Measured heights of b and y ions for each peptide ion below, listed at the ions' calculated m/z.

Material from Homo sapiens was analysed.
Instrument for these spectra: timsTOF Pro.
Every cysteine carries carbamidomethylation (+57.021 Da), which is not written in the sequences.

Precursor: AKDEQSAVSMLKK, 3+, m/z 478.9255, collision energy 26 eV
260.170,15 = y(4)++
275.208,12 = y(2)
286.637,18 = b(5)++
303.686,17 = y(5)++
315.166,19 = b(3)
330.153,22 = b(6)++
365.672,8 = b(7)++
388.292,10 = y(3)
388.739,21 = y(7)++
444.209,9 = b(4)
496.284,16 = y(9)++
519.332,29 = y(4)
572.267,46 = b(5)
606.364,100 = y(5)
618.319,34 = y(11)++
659.299,15 = b(6)
682.366,12 = y(12)++
705.433,42 = y(6)
730.337,25 = b(7)
776.470,17 = y(7)
829.405,29 = b(8)
863.502,18 = y(8)
991.560,4 = y(9)
1047.478,8 = b(10)
1160.562,4 = b(11)

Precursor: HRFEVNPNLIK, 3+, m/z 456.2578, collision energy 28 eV
260.197,12 = y(2)
285.643,56 = b(4)++
294.167,48 = b(2)
335.177,15 = b(5)++
392.198,100 = b(6)++
440.725,84 = b(7)++
487.324,15 = y(4)
497.746,33 = b(8)++
554.288,33 = b(9)++
570.278,51 = b(4)
584.377,43 = y(5)
669.347,40 = b(5)
698.420,27 = y(6)
783.390,39 = b(6)
797.488,23 = y(7)
880.442,6 = b(7)
994.485,6 = b(8)

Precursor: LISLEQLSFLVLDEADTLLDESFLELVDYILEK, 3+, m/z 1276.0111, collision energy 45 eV
389.239,55 = y(3)
502.324,49 = y(4)
556.334,41 = b(5)
665.387,84 = y(5)
684.393,53 = b(6)
780.414,47 = y(6)
797.477,39 = b(7)
879.482,100 = y(7)
884.509,82 = b(8)
992.566,22 = y(8)
1031.577,20 = b(9)
1113.575,39 = y(19)++
1121.609,24 = y(9)
1243.730,24 = b(11)
1356.814,84 = b(12)
1381.761,92 = y(11)

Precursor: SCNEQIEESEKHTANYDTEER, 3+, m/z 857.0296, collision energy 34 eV
248.070,46 = b(2)
304.162,78 = y(2)
362.113,33 = b(3)
491.155,66 = b(4)
534.252,31 = y(4)
619.214,49 = b(5)
682.315,100 = y(11)++
732.298,83 = b(6)
746.837,42 = y(12)++
786.833,18 = b(13)++
790.353,48 = y(13)++
854.874,31 = y(14)++
861.341,25 = b(7)
879.373,13 = b(15)++
919.395,57 = y(15)++
975.937,41 = y(16)++
990.383,40 = b(8)
997.422,28 = y(8)
1039.967,14 = y(17)++
1104.488,67 = y(18)++
1161.510,67 = y(19)++

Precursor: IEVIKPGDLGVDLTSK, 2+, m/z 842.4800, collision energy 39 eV
234.145,14 = y(2)
243.134,45 = b(2)
335.193,23 = y(3)
342.202,100 = b(3)
448.277,14 = y(4)
455.286,44 = b(4)
563.304,9 = y(5)
583.381,22 = b(5)
680.434,20 = b(6)
719.393,10 = y(7)
832.477,20 = y(8)
852.483,19 = b(8)
947.504,3 = y(9)
965.567,3 = b(9)
1004.526,12 = y(10)
1022.588,3 = b(10)
1101.579,55 = y(11)
1121.656,16 = b(11)
1229.674,13 = y(12)
1236.683,7 = b(12)
1342.758,3 = y(13)

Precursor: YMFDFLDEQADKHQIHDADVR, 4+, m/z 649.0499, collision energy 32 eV
274.187,21 = y(2)
295.111,29 = b(2)
356.672,19 = y(6)++
442.180,20 = b(3)
460.251,10 = y(4)
545.773,52 = y(9)++
557.206,46 = b(4)
575.278,52 = y(5)
609.821,61 = y(10)++
702.853,18 = y(12)++
712.337,45 = y(6)
817.359,53 = b(6)
825.421,26 = y(7)
831.403,34 = y(14)++
888.917,100 = y(15)++
945.459,72 = y(16)++
953.480,8 = y(8)
1018.993,39 = y(17)++
1076.506,8 = y(18)++
1090.539,31 = y(9)

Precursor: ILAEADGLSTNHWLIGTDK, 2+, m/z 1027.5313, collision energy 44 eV
227.175,52 = b(2)
298.213,48 = b(3)
363.187,34 = y(3)
420.209,100 = y(4)
427.255,57 = b(4)
498.292,47 = b(5)
533.293,30 = y(5)
613.319,38 = b(6)
646.377,25 = y(6)
670.341,20 = b(7)
783.425,33 = b(8)
832.456,17 = y(7)
870.457,42 = b(9)
969.515,9 = y(8)
971.504,37 = b(10)
1083.558,20 = y(9)
1085.547,17 = b(11)
1184.606,32 = y(10)
1271.638,29 = y(11)
1384.722,18 = y(12)
1408.686,20 = b(13)
1441.743,19 = y(13)

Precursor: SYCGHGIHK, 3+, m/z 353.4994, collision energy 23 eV
284.172,18 = y(2)
404.698,57 = y(7)++
454.277,62 = y(4)
486.229,100 = y(8)++
591.336,86 = y(5)
648.358,61 = y(6)
808.388,43 = y(7)

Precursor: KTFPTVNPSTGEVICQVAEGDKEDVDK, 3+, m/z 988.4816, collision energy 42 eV
230.150,32 = b(2)
262.140,60 = y(2)
377.218,35 = b(3)
517.735,46 = y(9)++
553.254,35 = y(10)++
575.319,10 = b(5)
605.278,22 = y(5)
630.317,9 = b(12)++
666.818,89 = y(12)++
674.387,51 = b(6)
679.851,48 = b(13)++
733.373,17 = y(6)
736.393,31 = b(14)++
746.833,100 = y(13)++
788.430,48 = b(7)
803.375,48 = y(14)++
848.400,40 = y(7)
880.438,45 = b(16)++
885.483,19 = b(8)
905.421,19 = y(8)
965.491,18 = b(18)++
972.515,22 = b(9)
996.465,27 = y(18)++
1034.464,11 = y(9)
1088.507,24 = y(20)++
1105.501,8 = y(10)
1145.529,42 = y(21)++
1180.084,35 = b(22)++
1245.587,35 = y(23)++
1259.627,51 = b(12)
1294.113,68 = y(24)++
1302.118,21 = b(24)++
1332.628,8 = y(12)
1351.653,47 = b(25)++
1358.695,19 = b(13)
1409.166,17 = b(26)++
1471.779,13 = b(14)
1492.658,8 = y(13)

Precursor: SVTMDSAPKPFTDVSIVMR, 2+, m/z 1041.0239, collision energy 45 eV
405.228,92 = y(3)
534.223,16 = b(5)
621.255,33 = b(6)
692.292,35 = b(7)
704.412,100 = y(6)
1164.608,38 = y(10)
1377.635,17 = b(13)
1389.756,35 = y(12)
1547.825,35 = y(14)

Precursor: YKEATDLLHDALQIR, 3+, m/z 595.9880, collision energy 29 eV
292.166,32 = b(2)
416.262,48 = y(3)
421.208,26 = b(3)
426.738,100 = y(7)++
483.280,34 = y(8)++
492.245,26 = b(4)
529.346,54 = y(4)
536.277,23 = b(9)++
539.822,60 = y(9)++
593.791,29 = b(10)++
597.336,10 = y(10)++
600.383,18 = y(5)
647.859,54 = y(11)++
683.378,62 = y(12)++
708.320,12 = b(6)
715.410,56 = y(6)
747.899,74 = y(13)++
811.947,20 = y(14)++
852.469,34 = y(7)
965.553,10 = y(8)
1078.637,23 = y(9)

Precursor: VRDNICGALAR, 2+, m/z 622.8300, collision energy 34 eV
246.156,43 = y(2)
256.177,89 = b(2)
359.240,50 = y(3)
371.204,95 = b(3)
485.247,45 = b(4)
487.299,48 = y(5)
598.331,12 = b(5)
647.329,30 = y(6)
758.361,100 = b(6)
760.413,88 = y(7)
815.383,62 = b(7)
874.456,51 = y(8)
886.420,82 = b(8)
989.483,39 = y(9)
999.504,42 = b(9)
1070.541,14 = b(10)

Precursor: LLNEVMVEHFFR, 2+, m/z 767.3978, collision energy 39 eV
227.175,28 = b(2)
322.187,54 = y(2)
341.218,47 = b(3)
469.256,100 = y(3)
470.261,33 = b(4)
569.329,69 = b(5)
606.315,75 = y(4)
735.357,46 = y(5)
799.438,19 = b(7)
834.426,43 = y(6)
965.466,46 = y(7)
1064.535,28 = y(8)
1065.540,29 = b(9)
1193.577,8 = y(9)
1307.620,49 = y(10)
1359.677,6 = b(11)

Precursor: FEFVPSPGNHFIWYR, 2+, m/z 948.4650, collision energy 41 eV
277.118,32 = b(2)
424.187,100 = b(3)
523.255,50 = b(4)
524.262,46 = y(3)
620.308,6 = b(5)
637.346,16 = y(4)
784.414,7 = y(5)
861.414,57 = b(8)
921.473,7 = y(6)
1092.537,43 = y(8)
1189.590,10 = y(9)
1276.622,13 = y(10)
1373.675,8 = y(11)